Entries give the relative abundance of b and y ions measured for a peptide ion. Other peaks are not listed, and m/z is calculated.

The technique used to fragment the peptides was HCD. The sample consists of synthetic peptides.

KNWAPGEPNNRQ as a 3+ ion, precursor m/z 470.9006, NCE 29
• 147.076=4 y1
• 243.145=2 b2
• 250.634=2 b4(2+)
• 299.161=1 b5(2+)
• 303.178=1 y2
• 314.662=100 y5(2+)
• 327.672=1 b6(2+)
• 379.183=1 y6(2+)
• 392.193=1 b7(2+)
• 417.220=8 y3
• 429.224=3 b3
• 440.719=1 b8(2+)
• 456.220=7 y8(2+)
• 491.739=1 y9(2+)
• 500.262=29 b4
• 531.263=18 y4
• 597.314=2 b5
• 628.316=60 y5
• 632.813=1 b11(2+)
• 654.336=14 b6
• 757.359=1 y6
• 783.378=14 b7
• 814.380=2 y7
• 911.433=1 y8

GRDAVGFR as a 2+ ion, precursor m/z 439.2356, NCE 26
• 175.119=100 y1
• 214.130=28 b2
• 322.187=17 y2
• 329.157=14 b3
• 379.209=44 y3
• 410.725=13 y7(2+)
• 478.277=17 y4
• 499.262=27 b5
• 549.314=47 y5
• 556.284=44 b6
• 664.341=90 y6
• 703.352=68 b7

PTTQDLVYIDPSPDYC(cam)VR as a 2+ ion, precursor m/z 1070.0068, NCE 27
• 175.119=4 y1
• 199.108=3 b2
• 274.187=1 y2
• 300.155=4 b3
• 428.214=11 b4
• 434.218=3 y3
• 543.241=25 b5
• 597.281=11 y4
• 656.325=22 b6
• 755.393=30 b7
• 809.361=6 y6
• 896.393=3 y7
• 918.457=15 b8
• 993.446=100 y8
• 1031.541=7 b9
• 1108.473=40 y9
• 1146.568=12 b10
• 1221.557=18 y10
• 1384.620=47 y11
• 1483.689=14 y12
• 1596.773=4 y13
• 1711.800=3 y14

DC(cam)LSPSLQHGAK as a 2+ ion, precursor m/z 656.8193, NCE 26
• 147.113=2 y1
• 218.150=1 y2
• 275.171=6 y3
• 276.065=51 b2
• 389.149=26 b3
• 412.230=7 y4
• 419.233=9 y8(2+)
• 462.749=8 y9(2+)
• 476.181=25 b4
• 519.291=7 y10(2+)
• 540.289=4 y5
• 599.306=9 y11(2+)
• 653.373=2 y6
• 740.405=4 y7
• 773.350=1 b7
• 837.458=100 y8
• 901.408=1 b8
• 924.490=59 y9
• 1037.574=21 y10
• 1095.489=1 b10
• 1166.526=2 b11

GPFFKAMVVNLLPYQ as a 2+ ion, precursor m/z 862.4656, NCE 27
• 147.076=29 y1
• 310.140=11 y2
• 407.193=100 y3
• 520.277=6 y4
• 546.289=8 b10(2+)
• 602.831=6 b11(2+)
• 789.431=6 b14(2+)
• 878.459=11 b8
• 1091.571=8 b10
• 1204.655=12 b11
• 1317.739=66 b12

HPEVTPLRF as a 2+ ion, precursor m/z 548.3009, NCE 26
• 166.086=2 y1
• 235.119=30 b2
• 364.162=2 b3
• 463.230=2 b4
• 465.761=7 b8(2+)
• 479.771=100 y8(2+)
• 532.324=7 y4
• 564.278=2 b5
• 633.372=8 y5
• 732.440=12 y6
• 774.414=1 b7
• 861.483=31 y7
• 958.536=34 y8

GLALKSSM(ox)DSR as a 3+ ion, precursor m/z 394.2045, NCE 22
• 171.113=15 b2
• 175.119=1 y1
• 242.150=3 b3
• 262.151=10 y2
• 262.610=1 y4(2+)
• 306.126=1 y5(2+)
• 349.642=1 y6(2+)
• 355.234=1 b4
• 377.178=1 y3
• 413.690=17 y7(2+)
• 460.231=1 b9(2+)
• 470.232=18 y8(2+)
• 505.750=100 y9(2+)
• 524.213=1 y4
• 562.292=1 y10(2+)
• 611.245=2 y5
• 657.393=1 b7
• 698.277=9 y6
• 826.372=2 y7

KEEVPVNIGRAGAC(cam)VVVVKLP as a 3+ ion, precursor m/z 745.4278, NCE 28
• 116.071=24 y1
• 229.155=25 y2
• 258.145=5 b2
• 357.250=7 y3
• 387.187=8 b3
• 486.256=30 b4
• 741.380=19 b14(2+)
• 790.914=30 b15(2+)
• 840.448=57 b16(2+)
• 875.014=14 y17(2+)
• 889.983=100 b17(2+)
• 939.517=91 b18(2+)
• 1003.564=28 b19(2+)